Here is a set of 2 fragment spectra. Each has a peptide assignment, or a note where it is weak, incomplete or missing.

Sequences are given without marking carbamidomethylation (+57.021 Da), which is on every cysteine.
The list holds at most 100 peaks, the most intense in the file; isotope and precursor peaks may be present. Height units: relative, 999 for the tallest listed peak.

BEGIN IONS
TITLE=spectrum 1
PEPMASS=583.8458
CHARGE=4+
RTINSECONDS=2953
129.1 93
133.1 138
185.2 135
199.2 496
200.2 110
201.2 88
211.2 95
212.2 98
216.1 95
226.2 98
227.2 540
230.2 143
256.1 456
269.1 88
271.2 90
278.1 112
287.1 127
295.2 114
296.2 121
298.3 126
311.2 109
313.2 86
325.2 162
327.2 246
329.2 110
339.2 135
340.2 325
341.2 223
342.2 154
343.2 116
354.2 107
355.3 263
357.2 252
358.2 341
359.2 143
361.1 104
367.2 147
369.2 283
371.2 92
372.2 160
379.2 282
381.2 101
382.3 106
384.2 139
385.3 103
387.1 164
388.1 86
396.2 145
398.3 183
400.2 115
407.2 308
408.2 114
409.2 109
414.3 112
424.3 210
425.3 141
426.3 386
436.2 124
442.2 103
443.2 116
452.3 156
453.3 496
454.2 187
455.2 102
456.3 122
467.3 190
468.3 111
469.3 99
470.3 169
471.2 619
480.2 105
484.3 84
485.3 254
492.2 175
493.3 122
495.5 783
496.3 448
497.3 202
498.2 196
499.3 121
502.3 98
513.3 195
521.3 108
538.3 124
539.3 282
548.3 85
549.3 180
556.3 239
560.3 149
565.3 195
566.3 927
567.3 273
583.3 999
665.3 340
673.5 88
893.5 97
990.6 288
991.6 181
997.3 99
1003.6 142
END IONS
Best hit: LLIPGNYKLTASAPGYLAITKK (0.90)
Calculated monoisotopic mass: 2331.3566 Da
Interpreted peaks: a(2)+ 199.2, b(2)+ 227.2, b(3)+ 340.2, y(5)+ 560.3, y(19)+++ 665.3, y(6)+ 673.5, y(8)+ 893.5, y(9)+ 990.6, y(9)+ isotope 991.6, y(19)++ 997.3

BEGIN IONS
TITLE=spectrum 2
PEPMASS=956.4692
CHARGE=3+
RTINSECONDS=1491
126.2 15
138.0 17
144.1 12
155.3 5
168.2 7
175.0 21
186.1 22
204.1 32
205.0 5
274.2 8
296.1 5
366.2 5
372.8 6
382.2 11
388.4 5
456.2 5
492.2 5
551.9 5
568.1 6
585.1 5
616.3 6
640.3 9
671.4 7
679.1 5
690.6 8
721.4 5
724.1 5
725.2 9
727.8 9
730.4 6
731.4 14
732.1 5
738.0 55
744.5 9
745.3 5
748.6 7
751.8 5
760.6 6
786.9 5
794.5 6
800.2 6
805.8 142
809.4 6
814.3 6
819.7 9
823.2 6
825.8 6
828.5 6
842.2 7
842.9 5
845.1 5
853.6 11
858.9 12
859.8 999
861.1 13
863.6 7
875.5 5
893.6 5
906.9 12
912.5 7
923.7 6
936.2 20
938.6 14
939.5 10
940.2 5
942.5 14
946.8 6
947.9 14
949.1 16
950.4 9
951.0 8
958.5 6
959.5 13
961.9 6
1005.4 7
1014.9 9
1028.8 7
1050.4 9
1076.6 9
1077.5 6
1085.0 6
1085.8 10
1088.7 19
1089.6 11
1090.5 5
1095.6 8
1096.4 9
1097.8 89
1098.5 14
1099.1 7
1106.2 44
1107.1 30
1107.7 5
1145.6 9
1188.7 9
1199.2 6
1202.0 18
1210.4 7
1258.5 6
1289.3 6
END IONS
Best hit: GQTAEGSIDHVYTGSGYRIRDSELQK (0.60); or anything else (0.40)
Interpreted peaks: b(2)+ 186.1, y(14)++ 805.8

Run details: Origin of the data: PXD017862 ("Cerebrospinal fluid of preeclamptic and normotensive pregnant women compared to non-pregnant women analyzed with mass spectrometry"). Biological source: Homo sapiens. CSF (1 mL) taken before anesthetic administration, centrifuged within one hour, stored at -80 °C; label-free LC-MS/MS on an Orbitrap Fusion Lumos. The sample: material: cerebrospinal fluid; clinical group: preeclampsia. The protein sample was treated with trypsin for digestion. Source instrument: Orbitrap Fusion Lumos. Low-resolution MS/MS; allow 0.5 m/z on fragment masses.